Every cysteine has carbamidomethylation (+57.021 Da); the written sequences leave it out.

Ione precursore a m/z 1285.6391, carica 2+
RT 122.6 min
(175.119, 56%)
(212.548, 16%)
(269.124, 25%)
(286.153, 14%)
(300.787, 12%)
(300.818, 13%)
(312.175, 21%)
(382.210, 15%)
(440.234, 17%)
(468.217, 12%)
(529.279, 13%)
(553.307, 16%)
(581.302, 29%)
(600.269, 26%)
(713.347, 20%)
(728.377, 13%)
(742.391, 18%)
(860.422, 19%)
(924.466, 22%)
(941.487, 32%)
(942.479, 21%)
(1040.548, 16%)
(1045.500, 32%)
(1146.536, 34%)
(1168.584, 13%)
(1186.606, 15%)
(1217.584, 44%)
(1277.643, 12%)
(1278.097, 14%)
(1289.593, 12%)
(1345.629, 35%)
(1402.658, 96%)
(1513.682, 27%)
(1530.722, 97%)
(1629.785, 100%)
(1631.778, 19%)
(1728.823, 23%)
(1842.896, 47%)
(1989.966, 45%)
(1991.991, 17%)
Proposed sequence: AGAPNGLFNVVQGGAATGQFLCQHR
Confidence: 0.99
Modifications: only the fixed ones
Monoisotopic mass: 2569.2608 Da
Cleavages seen: 16 of 24
Protein: 4-trimethylaminobutyraldehyde dehydrogenase (Aldh9a1, Q9JLJ3)
Taxon: Rattus norvegicus
Order not fixed by the main ion series: A1-G6, N9-V10, G14-A15, G18-Q19
Fragment matches: 1629.785 [y15] | 1530.722 [y14] | 1402.658 [y13] | 175.119 [y1] | 1842.896 [y17] | 1989.966 [y18] | 1217.584 [y10] | 1345.629 [y12] | 1146.536 [y9] | 1045.500 [y8] | 941.487 [b10] | 581.302 [b7] | 1513.682 [y14-17] | 600.269 [y4] | 269.124 [int PNG] | 924.466 [b10-17] | 312.175 [y2] | 713.347 [y5] | 860.422 [y6] | 440.234 [y3] | 1040.548 [b11] | 553.307 [a7] | 382.210 [int PNGL] | 728.377 [b8] | 529.279 [int PNGLF] | 468.217 [b6]

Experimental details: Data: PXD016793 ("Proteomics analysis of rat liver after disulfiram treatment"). Organism of origin: Rattus norvegicus. Conditions of this sample: strain: Sprague-Dawley; material: liver; treatment: none (standard diet alone); dose: 0 mg/kg body weight; medium: standard diet; time: 12 weeks. Protease used: trypsin. Instrument: Q Exactive (fragmentation by HCD).